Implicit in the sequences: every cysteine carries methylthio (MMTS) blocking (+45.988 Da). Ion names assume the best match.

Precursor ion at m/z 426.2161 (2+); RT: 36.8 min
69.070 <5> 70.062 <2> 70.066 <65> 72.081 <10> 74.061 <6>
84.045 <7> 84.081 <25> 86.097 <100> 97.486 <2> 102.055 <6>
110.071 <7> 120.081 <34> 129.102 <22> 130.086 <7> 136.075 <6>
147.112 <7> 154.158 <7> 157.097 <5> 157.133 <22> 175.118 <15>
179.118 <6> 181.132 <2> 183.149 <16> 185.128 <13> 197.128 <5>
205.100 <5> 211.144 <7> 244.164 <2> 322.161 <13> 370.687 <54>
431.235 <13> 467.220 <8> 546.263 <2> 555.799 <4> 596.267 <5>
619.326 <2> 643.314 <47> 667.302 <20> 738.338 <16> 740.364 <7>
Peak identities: y1 +R (175.12); y3 +YE (467.22); y4 +E (596.27); y5 +A (667.30); y6 +A (738.34); b2 +IA (185.13); a2 (157.13); E-H2O immonium (84.05); L/I immonium (86.10); E immonium (102.06); Y immonium (136.08)
Best candidate: IAAEYER
Reliability: 98%
Modified residues: none; Monoisotopic mass: 850.4185 Da; Mass error: -1.0 ppm; Matched intensity: 36%; Bond coverage: 5 of 6; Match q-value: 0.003; Protein: 6-phosphogluconolactonase 3 (SOL3, P38858); Species: Saccharomyces cerevisiae

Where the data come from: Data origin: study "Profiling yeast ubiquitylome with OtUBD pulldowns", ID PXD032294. organism=Saccharomyces cerevisiae. Yeast grown in YPD to mid-log phase and lysed by cryogrinding with NEM. Lysate was native or urea-denatured, then pulled down with OtUBD or control resin and eluted with glycine pH 2.5. Proteins were MMTS-alkylated, trypsin-digested and analysed by LC-MS/MS on a Q Exactive. The digesting enzyme was trypsin. Acquisition was done on Q Exactive.